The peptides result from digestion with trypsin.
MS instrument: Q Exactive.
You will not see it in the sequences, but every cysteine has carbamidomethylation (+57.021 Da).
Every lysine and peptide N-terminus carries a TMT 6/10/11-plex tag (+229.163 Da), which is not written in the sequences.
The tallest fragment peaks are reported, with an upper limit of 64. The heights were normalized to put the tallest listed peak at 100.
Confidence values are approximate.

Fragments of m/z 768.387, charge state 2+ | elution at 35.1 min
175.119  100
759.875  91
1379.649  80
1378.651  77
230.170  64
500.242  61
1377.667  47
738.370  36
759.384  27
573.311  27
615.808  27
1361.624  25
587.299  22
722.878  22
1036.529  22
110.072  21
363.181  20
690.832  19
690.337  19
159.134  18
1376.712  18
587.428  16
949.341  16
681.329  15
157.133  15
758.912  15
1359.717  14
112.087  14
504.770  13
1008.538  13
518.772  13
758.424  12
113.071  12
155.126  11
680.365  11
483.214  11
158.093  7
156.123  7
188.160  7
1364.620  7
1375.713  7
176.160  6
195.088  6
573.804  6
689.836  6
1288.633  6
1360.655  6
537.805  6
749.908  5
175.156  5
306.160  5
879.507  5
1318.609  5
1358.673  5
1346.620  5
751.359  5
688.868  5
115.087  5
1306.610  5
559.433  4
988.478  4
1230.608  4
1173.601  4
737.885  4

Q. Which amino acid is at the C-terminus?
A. The residue is arginine (R).

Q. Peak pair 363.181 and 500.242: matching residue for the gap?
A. Observed 137.061, residue mass 137.059, matched to histidine (H).

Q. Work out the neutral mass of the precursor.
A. First m/z − 1.00728, then × 2: 1534.759 Da.

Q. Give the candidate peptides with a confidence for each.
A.
- KCCEHGMR (95%)

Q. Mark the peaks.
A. 175.12 y1 | 759.88 precursor-NH3 2+ | 230.17 whole tag | 500.24 y4 | 759.38 precursor-H2O 2+ | 615.81 b6 2+ | 587.30 b5 2+ | 1036.53 b4 | 110.07 immonium H | 363.18 y3 | 587.43 b1 | 949.34 y7 | 681.33 b7 2+ | 112.09 immonium R-NH3 | 1008.54 a4 | 518.77 b4 2+ | 483.21 y4-NH3 | 158.09 y1-NH3 | 195.09 int. HG | 306.16 y2 | 879.51 a3 | 559.43 a1 | 1230.61 b6 | 1173.60 b5

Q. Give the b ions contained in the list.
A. b1, b4, b5, b6 and b7.